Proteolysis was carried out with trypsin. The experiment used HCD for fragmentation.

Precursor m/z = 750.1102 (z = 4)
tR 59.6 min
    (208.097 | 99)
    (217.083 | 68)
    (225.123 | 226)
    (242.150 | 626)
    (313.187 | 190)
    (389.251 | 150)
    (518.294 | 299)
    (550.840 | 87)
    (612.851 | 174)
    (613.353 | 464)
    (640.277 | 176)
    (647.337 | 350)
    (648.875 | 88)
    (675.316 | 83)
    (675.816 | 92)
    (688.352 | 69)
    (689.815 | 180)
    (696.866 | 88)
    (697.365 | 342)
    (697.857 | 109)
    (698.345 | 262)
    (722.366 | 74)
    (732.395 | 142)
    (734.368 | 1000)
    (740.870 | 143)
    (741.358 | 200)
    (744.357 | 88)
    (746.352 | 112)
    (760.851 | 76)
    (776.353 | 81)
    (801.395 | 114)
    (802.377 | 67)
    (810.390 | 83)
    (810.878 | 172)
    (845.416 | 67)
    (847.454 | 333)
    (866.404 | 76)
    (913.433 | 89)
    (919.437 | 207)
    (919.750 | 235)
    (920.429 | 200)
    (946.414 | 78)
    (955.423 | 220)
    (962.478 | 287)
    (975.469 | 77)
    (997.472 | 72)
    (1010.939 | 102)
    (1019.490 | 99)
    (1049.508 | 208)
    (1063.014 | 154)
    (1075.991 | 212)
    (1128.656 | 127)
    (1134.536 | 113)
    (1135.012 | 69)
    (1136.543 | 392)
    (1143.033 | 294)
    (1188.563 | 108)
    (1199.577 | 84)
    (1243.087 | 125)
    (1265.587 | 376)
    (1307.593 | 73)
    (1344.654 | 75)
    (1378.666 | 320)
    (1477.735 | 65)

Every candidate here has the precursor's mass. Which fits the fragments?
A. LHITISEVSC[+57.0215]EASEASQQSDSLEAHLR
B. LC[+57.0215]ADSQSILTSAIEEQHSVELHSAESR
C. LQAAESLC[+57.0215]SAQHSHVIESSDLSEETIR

(C)
Match counts for b and y ions: 0 for A, 0 for B and 23 for C.

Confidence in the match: very strong, 99%
Assigned peaks: 217.083 [ES internal] | 225.123 [b2-NH3+] | 242.150 [b2+] | 313.187 [b3+] | 389.251 [y3+] | 518.294 [y4+] | 647.337 [y5+] | 734.368 [y6+] | 760.851 [b14++] | 810.390 [b15++] | 847.454 [y7+] | 919.437 [y25+++] | 962.478 [y8+] | 975.469 [y17-NH3++] | 1019.490 [y18++] | 1049.508 [y9+] | 1063.014 [y19++] | 1075.991 [b20++] | 1136.543 [y10+] | 1143.033 [y20++] | 1199.577 [y21++] | 1243.087 [y22++] | 1265.587 [y11+] | 1307.593 [y23++] | 1378.666 [y12+] | 1477.735 [y13+]